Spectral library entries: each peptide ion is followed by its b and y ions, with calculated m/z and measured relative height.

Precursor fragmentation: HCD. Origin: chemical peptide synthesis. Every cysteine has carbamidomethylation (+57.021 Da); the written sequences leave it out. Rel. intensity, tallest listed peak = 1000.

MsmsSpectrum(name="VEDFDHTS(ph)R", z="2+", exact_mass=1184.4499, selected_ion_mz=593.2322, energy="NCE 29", ms2=[(229.1183, 1000, "b2"), (344.1452, 620, "b3"), (957.3462, 370, "y7"), (606.2406, 240, "b5"), (743.2995, 240, "b6"), (842.3193, 220, "y6"), (175.1190, 210, "y1"), (580.2239, 110, "y4")])

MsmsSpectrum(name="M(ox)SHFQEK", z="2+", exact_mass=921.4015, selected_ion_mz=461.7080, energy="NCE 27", ms2=[(344.6743, 1000, "y5++"), (551.2824, 683, "y4"), (688.3413, 633, "y5"), (147.1128, 450, "y1"), (776.3032, 333, "b6"), (775.3734, 317, "y6"), (388.1903, 267, "y6++"), (235.0747, 250, "b2"), (647.2606, 250, "b5"), (276.1554, 217, "y2"), (372.1336, 167, "b3"), (404.2140, 150, "y3"), (519.2020, 150, "b4")])

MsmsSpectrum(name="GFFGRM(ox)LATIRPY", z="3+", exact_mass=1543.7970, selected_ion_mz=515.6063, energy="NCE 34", ms2=[(670.8608, 1000, "y11++"), (649.3668, 722, "y5"), (597.3266, 528, "y10++"), (720.4039, 222, "y6"), (279.1339, 208, "y2"), (205.0972, 194, "b2"), (548.3191, 194, "y4"), (435.2350, 125, "y3"), (182.0812, 69, "y1"), (712.3235, 42, "b6"), (825.4076, 42, "b7"), (833.4880, 42, "y7"), (413.2074, 14, "b7++"), (568.8159, 14, "y9++"), (896.4447, 14, "b8")])

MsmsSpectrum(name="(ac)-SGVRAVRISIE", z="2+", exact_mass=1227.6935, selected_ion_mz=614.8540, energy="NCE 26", ms2=[(541.3275, 1000, "b10++"), (550.3328, 900, "y10++"), (384.7274, 370, "b7++"), (261.1445, 320, "y2"), (148.0604, 310, "y1"), (484.7854, 280, "b9++"), (787.4672, 280, "y7"), (442.2408, 180, "b4"), (286.1397, 160, "b3"), (617.3617, 160, "y5"), (612.3464, 140, "b6"), (716.4301, 140, "y6"), (441.2694, 90, "b8++"), (348.1765, 60, "y3"), (513.2780, 60, "b5")])

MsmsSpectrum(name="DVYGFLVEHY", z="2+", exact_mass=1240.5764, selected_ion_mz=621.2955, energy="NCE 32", ms2=[(864.4250, 1000, "y7"), (319.1401, 930, "y2"), (1027.4884, 730, "y8"), (547.2511, 500, "y4"), (215.1026, 490, "b2"), (448.1827, 490, "y3"), (660.3351, 440, "y5"), (807.4036, 320, "y6"), (435.1874, 110, "b4"), (182.0812, 90, "y1"), (378.1660, 70, "b3"), (514.2478, 40, "y8++")])